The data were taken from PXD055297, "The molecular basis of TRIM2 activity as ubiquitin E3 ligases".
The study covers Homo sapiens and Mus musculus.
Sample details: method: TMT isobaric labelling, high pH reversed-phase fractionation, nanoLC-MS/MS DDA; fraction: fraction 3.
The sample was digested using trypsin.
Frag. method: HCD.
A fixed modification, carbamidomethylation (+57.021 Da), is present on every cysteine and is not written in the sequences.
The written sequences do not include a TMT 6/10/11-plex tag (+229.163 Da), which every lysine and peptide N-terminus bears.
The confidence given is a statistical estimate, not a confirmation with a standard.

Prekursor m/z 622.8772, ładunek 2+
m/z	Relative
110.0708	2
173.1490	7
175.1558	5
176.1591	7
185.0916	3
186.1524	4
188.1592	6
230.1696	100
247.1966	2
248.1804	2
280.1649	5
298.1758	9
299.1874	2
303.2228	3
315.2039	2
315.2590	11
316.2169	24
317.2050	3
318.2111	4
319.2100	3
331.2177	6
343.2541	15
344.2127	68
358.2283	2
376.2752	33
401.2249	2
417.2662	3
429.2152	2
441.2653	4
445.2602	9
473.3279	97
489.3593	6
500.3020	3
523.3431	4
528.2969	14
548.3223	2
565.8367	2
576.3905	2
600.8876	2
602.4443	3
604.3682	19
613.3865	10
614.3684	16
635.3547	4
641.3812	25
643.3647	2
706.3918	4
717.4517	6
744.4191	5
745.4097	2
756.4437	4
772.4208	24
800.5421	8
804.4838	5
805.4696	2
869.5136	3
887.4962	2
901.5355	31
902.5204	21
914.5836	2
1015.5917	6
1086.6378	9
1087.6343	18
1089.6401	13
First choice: NPSLMPK (firm, 99%)
Modifications: only the fixed ones | Molecular formula: C50[13C]8H99N11[15N]2O14S | Precursor mass error: +2.7 ppm | Backbone bonds with an ion: 6 of 6 | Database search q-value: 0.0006
Explained peaks: 376.28 -> y1 +K, 473.33 -> y2 +P, 604.37 -> y3 +M, 717.45 -> y4 +L, 804.48 -> y5 +S, 901.54 -> y6 +P, 344.21 -> b1 +N, 441.27 -> b2 +P, 528.30 -> b3 +S, 641.38 -> b4 +L, 772.42 -> b5 +M, 316.22 -> a1, 500.30 -> a3, 613.39 -> a4, 185.09 -> int PS, 280.16 -> int PSL-H2O, 298.18 -> int PSL, 429.22 -> int PSLM, 230.17 -> whole tag